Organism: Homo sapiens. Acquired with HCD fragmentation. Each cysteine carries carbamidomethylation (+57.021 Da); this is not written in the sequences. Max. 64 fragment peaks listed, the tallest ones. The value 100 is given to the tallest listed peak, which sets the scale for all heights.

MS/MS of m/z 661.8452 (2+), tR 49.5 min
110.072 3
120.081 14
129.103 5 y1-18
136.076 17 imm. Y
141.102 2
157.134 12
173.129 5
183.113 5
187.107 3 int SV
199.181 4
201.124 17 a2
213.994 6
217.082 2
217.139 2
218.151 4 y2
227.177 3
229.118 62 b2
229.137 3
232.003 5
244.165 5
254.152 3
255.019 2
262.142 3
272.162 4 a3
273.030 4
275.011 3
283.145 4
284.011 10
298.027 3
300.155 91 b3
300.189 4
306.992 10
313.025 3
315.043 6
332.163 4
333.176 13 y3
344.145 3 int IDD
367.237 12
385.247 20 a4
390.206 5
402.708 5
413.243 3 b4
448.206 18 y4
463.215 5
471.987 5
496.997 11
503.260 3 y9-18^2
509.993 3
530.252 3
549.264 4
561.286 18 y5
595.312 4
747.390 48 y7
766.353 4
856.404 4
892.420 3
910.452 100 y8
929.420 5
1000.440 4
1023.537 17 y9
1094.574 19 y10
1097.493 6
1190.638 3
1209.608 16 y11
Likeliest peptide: IDAIYSVIDDAK
Confidence: very strong
Lower-ranked matches: none close
Formula: C59H95N13O21
Explained intensity: 69%
Observed mass: 1321.676 Da
Order not fixed by the main ion series: S6-V7, A11-K12